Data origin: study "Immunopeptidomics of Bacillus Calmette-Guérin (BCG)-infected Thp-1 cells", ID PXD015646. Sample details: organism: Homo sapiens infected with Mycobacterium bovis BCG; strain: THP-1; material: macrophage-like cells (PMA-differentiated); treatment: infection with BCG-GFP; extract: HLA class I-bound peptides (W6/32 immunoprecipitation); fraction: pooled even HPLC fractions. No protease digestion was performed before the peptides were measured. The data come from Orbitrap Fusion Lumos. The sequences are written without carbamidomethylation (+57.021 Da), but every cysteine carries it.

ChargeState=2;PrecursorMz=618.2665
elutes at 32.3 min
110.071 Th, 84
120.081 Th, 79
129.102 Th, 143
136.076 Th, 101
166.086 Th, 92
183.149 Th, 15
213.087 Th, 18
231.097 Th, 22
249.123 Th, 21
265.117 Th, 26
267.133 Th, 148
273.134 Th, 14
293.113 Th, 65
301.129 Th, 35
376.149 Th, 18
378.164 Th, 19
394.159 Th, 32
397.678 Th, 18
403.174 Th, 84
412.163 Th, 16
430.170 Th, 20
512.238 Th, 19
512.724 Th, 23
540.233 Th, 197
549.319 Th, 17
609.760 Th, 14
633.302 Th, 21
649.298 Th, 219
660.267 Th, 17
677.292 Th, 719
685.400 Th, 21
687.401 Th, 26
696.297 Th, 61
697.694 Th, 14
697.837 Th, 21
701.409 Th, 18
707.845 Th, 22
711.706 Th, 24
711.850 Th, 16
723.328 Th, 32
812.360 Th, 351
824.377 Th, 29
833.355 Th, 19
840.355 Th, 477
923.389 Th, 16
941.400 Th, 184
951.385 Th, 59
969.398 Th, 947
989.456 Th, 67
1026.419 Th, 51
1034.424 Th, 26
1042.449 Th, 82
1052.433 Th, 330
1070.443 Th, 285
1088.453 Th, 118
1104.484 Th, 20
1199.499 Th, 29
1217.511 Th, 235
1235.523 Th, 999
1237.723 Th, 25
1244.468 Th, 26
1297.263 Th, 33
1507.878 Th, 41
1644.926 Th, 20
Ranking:
  MDRHHYETF (prob. 0.99)
PTMs: none
Calculated mass: 1234.5189 Da
Explained intensity: 84%
Backbone bonds with an ion: 8 of 8
Protein match: Extracellular serine/threonine protein kinase FAM20C (FAM20C, Q8IXL6)
Position in protein: 457-465
Observed mass: 1234.518 Da
Residues whose order the peaks leave open: none
Interpreted peaks: imm(H) 110.07; imm(F) 120.08; imm(Y) 136.08; y1 166.09; int. ET-18 213.09; int. ET 231.10; y2-18 249.12; int. YE-28 265.12; y2 267.13; int. HY-28 273.13; int. YE 293.11; int. HY 301.13; int. YET-18 376.15; y3-18 378.16; int. YET 394.16; b3 403.17; int. HYE-18 412.16; int. HYE 430.17; a4 512.24; b4 540.23; a5 649.30; b5-17 660.27; b5 677.29; y5 696.30; a6 812.36; y6 833.36; b6 840.36; a7 941.40; b7-18 951.39; b7 969.40; y7 989.46; a8 1042.45; b8-18 1052.43; b8 1070.44; y8 1104.48; precursor 1235.52